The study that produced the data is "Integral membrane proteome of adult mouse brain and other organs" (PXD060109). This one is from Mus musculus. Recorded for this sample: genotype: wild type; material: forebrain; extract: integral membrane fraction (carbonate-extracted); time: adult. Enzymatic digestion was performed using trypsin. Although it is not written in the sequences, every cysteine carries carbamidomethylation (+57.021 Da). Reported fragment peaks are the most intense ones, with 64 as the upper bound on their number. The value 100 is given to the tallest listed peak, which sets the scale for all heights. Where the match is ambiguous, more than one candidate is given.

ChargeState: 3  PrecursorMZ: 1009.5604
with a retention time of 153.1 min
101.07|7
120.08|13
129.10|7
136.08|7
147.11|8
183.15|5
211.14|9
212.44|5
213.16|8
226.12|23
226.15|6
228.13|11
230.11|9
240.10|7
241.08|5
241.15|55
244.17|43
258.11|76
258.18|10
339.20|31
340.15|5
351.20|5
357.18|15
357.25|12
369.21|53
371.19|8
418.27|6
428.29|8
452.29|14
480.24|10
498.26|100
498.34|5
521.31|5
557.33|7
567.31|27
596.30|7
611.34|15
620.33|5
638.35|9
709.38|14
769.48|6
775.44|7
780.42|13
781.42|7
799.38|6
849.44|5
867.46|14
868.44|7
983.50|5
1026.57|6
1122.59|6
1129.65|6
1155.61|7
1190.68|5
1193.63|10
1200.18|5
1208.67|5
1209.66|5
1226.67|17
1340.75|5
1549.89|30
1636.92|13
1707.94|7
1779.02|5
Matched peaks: 147.11 [y1 +K]; 244.17 [y2 +P]; 357.25 [y3 +L]; 428.29 [y4 +A]; 557.33 [y5 +E]; 769.48 [y7 +VL]; 1026.57 [y9 +QE]; 1155.61 [y10 +E]; 1226.67 [y11 +A]; 1549.89 [y14 +PLI]; 775.44 [y14++]; 1636.92 [y15 +S]; 1707.94 [y16 +A]; 1208.67 [y23++]; 241.15 [b2 +(+27.99)-IV]; 369.21 [b3 +Q]; 498.26 [b4 +E]; 611.34 [b5 +I]; 129.10 [y1-H2O]; 226.15 [y2-H2O]; 351.20 [b3-H2O]; 480.24 [b4-H2O]; 213.16 [a2]; 183.15 [int IP-CO]; 211.14 [int IP]; 226.12 [int PQ]; 228.13 [int VQ]; 230.11 [int AAS]; 240.10 [int QE-H2O]; 258.11 [int QE]; 339.20 [int IPQ]; 357.18 [int VQE]; 371.19 [int QEI]; 567.31 [int PQLLD]; 638.35 [int PQLLDA]; 101.07 [imm Q]
Sequence: (+27.99)-IVQEIPQLLDAAASPLIAEQEVLEALPK, probability 0.90
Mods: formylation on the N-terminus | Cleavages seen: 16 of 27 | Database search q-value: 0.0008 | Organism: Mus musculus | Order not fixed by the main ion series: I1-V2, P6-A12, P15-I17, Q20-E21, V22-L23